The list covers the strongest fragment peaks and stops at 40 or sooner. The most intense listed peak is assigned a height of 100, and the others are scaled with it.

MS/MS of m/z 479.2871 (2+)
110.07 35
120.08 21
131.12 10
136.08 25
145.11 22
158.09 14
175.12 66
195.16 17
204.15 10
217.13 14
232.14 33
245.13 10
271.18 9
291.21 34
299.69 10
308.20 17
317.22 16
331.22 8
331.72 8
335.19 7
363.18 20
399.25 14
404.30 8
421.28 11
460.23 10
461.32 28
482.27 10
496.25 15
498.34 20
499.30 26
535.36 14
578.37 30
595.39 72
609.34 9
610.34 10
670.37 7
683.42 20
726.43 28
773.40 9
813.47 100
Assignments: tag ion at 145.11 | y_1-NH3 at 158.09 | y_1 at 175.12 | a_1 at 204.15 | b_1 at 232.14 | y_2-NH3 at 271.18 | int(PPI) at 308.20 | a_2 at 335.19 | b_2 at 363.18 | int(PPIL) at 421.28 | b_3 at 460.23 | y_4 at 498.34 | y_5-NH3 at 578.37 | y_5 at 595.39 | b_5 at 670.37 | y_6 at 726.43
Top candidate: (itraq4)-SMPPILR (98%)
Mods: an iTRAQ 4-plex tag on the N-terminus | Chemical formula: C40[13C]3H76N11[15N]O10S | Theoretical neutral mass: 956.5599 Da | Error: -0.3 ppm | Bonds covered: 5 of 6 | Precursor neutral mass: 956.560 Da | Termini: one end was not made by the enzyme

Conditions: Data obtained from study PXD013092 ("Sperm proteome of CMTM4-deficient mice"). organism=Mus musculus. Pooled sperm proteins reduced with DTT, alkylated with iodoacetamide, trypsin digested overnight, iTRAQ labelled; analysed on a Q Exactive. The digest was prepared with trypsin. The spectra were recorded on Q Exactive.